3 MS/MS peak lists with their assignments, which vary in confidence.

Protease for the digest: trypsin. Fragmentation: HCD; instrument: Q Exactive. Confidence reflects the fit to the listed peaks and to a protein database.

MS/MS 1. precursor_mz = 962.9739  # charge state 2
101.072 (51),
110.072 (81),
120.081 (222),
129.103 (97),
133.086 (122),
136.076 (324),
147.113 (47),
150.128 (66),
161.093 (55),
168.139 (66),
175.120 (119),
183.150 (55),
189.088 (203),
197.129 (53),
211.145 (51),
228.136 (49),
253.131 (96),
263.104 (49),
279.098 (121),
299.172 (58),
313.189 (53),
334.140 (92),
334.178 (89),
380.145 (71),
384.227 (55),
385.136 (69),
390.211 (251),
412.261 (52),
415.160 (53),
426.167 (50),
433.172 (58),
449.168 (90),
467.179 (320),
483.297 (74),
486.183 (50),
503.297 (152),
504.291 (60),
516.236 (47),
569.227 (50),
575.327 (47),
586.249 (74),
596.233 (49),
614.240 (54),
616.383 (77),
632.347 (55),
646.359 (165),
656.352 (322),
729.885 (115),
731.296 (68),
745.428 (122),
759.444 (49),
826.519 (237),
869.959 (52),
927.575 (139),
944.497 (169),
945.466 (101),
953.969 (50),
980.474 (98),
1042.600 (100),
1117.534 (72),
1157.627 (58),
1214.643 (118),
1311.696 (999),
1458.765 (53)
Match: STYDFPGDDTPIIIGSAR
Confidence in the match: firm
Molecular formula: C85H129N21O30; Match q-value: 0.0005; Peptide ends: one end was not made by the enzyme
Fragment ions:
175.120	y1
390.211	y4
503.297	y5
616.383	y6
826.519	y8
927.575	y9
1042.600	y10
1157.627	y11
1214.643	y12
1311.696	y13
656.352	y13²⁺
1458.765	y14
729.885	y14²⁺
189.088	b2
467.179	b4
334.140	b3-H2O
449.168	b4-H2O
596.233	b5-H2O
161.093	a2
953.969	precursor-H2O²⁺
183.150	internal PI-CO
211.145	internal PI
263.104	internal DF
279.098	internal YD
380.145	internal TYD
385.136	internal PGDD
426.167	internal YDF
486.183	internal PGDDT
120.081	Imm-F
136.076	Imm-Y

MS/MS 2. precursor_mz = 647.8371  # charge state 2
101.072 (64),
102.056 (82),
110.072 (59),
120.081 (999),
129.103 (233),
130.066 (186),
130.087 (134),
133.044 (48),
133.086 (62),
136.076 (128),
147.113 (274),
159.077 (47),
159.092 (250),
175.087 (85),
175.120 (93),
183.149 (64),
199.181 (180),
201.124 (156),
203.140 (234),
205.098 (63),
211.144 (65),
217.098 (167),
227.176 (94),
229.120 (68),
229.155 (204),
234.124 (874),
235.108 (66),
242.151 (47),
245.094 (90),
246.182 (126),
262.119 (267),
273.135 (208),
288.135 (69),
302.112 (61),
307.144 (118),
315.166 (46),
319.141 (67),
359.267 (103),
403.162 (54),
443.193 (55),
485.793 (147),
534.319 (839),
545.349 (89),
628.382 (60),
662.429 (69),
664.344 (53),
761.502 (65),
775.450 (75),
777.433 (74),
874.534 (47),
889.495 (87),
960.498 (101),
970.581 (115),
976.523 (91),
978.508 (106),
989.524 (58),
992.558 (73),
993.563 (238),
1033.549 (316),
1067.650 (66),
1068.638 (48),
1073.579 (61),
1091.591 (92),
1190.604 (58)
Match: GTFGSGWGWLVK
Confidence in the match: good
Molecular formula: C63H87N15O15; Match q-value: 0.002; Peptide ends: one end was not made by the enzyme
Fragment ions:
147.113	y1
246.182	y2
359.267	y3
545.349	y4
989.524	y9
159.077	b2
129.103	y1-H2O
130.087	y1-NH3
229.155	y2-NH3
288.135	b3-H2O
120.081	Imm-F
159.092	Imm-W

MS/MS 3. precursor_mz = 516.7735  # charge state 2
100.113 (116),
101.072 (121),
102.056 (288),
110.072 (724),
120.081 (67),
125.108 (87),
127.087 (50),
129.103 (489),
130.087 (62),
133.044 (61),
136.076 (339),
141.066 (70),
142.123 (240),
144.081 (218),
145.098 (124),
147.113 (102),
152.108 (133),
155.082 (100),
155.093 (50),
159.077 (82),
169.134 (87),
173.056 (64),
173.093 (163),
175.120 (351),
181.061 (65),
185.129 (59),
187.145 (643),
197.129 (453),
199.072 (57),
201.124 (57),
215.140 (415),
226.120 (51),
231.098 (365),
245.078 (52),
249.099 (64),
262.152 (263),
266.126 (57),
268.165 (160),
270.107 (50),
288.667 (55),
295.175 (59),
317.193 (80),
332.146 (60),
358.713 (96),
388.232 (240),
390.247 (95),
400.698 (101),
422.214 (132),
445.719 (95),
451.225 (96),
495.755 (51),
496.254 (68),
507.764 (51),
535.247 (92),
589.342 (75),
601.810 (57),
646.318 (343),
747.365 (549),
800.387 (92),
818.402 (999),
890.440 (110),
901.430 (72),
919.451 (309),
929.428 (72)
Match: LTATED[+14.0157]AAAR
Confidence in the match: tentative
Could also be: LTATE[+14.0157]DAAAR (speculative)
Localization is not certain.
Fragment ions (top candidate):
175.120	y1
317.193	y3
388.232	y4
646.318	y6
747.365	y7
818.402	y8
919.451	y9
215.140	b2
800.387	y8-H2O
400.698	y8-H2O²⁺
451.225	y9-H2O²⁺
197.129	b2-H2O
268.165	b3-H2O
187.145	a2
507.764	precursor-H2O²⁺
145.098	internal TA-CO
155.082	internal TA-H2O
173.093	internal TA
231.098	internal TE
102.056	Imm-E